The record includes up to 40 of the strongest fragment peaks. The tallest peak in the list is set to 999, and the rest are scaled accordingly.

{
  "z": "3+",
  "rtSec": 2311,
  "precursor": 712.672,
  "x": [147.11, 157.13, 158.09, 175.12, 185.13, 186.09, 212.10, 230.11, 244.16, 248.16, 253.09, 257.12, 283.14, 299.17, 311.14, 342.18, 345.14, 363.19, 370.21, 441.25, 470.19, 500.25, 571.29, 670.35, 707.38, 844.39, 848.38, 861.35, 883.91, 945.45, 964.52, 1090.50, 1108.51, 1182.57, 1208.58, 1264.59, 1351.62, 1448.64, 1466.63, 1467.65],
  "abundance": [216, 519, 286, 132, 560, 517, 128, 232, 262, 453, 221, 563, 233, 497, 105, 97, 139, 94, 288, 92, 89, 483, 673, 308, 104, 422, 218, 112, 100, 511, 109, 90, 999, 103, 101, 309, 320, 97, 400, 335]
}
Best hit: IANAATQDSGVYTC[+71.0371]VAHDTK
Est. probability: 75%
Precursor neutral mass: 2134.994 Da
Marked peaks: 147.11 -> y1, 157.13 -> a2, 158.09 -> internal-AN-CO, 185.13 -> b2, 186.09 -> internal-AN, 212.10 -> internal-TQ-H2O, 230.11 -> internal-TQ, 248.16 -> y2, 253.09 -> internal-HD, 257.12 -> internal-ANA, 299.17 -> b3, 345.14 -> internal-TQD, 363.19 -> y3, 370.21 -> b4, 441.25 -> b5, 500.25 -> y4, 571.29 -> y5, 670.35 -> b7, 844.39 -> y7, 848.38 -> y15++, 883.91 -> y16++, 945.45 -> y8, 1090.50 -> y9-H2O, 1108.51 -> y9, 1264.59 -> y11, 1351.62 -> y12, 1448.64 -> b14-H2O, 1466.63 -> b14

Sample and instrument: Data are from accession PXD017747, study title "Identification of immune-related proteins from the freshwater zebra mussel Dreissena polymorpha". The origin of the sample is Dreissena polymorpha. The protease used was trypsin. MS instrument: Q Exactive HF.